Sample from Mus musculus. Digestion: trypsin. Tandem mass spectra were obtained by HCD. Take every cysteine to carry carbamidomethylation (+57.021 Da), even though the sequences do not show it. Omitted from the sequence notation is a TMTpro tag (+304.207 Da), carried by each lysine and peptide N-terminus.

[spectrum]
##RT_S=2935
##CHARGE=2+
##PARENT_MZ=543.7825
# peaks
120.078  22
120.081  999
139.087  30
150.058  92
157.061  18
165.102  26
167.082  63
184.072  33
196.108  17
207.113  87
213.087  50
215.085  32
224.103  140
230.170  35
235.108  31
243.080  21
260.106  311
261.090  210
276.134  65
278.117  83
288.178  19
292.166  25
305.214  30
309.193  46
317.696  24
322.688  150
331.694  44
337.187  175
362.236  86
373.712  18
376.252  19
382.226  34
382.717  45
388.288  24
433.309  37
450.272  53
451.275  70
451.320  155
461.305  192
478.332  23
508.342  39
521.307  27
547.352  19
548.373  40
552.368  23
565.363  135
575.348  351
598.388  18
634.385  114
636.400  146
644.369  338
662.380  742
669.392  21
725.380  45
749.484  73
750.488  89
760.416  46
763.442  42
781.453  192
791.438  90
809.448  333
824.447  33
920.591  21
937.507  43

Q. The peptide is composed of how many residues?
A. Peptide length = 7 residues.

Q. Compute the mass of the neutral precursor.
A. It is 1085.550 Da, since (m/z − 1.00728) × 2 gives that value.

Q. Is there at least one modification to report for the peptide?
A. None to report.

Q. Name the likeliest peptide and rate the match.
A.
  GVNSFQM [99%]

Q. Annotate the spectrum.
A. Imm-F (120.08), y1 (150.06), int(SF-28) (207.11), int(SF) (235.11), y2-18 (260.11), y2-17 (261.09), int(FQ) (276.13), y2 (278.12), intact tag (305.21), b1 (362.24), a2 (433.31), b2 (461.31), a3 (547.35), b3 (575.35), a4 (634.39), b4-18 (644.37), b4 (662.38), a5 (781.45), b5-18 (791.44), b5 (809.45), b6 (937.51)

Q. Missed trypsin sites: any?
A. Missed cleavages: none.

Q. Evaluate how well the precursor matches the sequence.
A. The mass error is +0.4 ppm, as the calculated m/z is 543.7823.